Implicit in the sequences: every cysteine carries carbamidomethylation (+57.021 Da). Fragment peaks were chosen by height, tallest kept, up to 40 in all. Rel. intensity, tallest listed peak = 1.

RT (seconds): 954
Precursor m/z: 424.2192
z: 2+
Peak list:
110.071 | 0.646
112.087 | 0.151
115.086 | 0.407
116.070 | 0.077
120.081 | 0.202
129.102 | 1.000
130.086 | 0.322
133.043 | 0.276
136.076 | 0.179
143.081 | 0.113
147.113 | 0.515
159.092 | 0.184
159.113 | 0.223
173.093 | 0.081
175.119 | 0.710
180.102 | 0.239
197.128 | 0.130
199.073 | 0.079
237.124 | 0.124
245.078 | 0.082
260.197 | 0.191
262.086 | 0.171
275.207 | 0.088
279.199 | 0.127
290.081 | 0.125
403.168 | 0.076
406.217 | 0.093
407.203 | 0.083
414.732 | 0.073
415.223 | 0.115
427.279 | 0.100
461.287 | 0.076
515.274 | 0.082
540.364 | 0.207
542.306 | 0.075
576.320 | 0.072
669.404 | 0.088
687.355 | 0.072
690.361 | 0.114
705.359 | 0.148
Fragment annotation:
- y(1), 147.113
- y(2), 275.207
- y(3), 461.287
- y(4), 576.320
- y(5), 705.359
- b(2), 143.081
- y(1)-H2O, 129.102
- y(1)-NH3, 130.086
- a(2), 115.086
- imm. W, 159.092
Top hit: AAEDWKK (near certain)
Formula: C38H58N10O12; Theoretical neutral mass: 846.4236 Da; Share of listed intensity explained: 37%; Backbone bonds with an ion: 5 of 6; Measured neutral mass: 846.424 Da

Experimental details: The sample under study is from Homo sapiens. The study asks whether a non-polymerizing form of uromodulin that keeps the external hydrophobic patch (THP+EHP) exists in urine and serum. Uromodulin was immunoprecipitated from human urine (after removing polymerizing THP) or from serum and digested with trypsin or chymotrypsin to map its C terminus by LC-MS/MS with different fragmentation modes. Sample conditions: material: urine; method: Orbitrap Exploris 480, FAIMS 3 compensation voltages, 180 min gradient. The proteins were cleaved with trypsin. Fragmentation technique: HCD.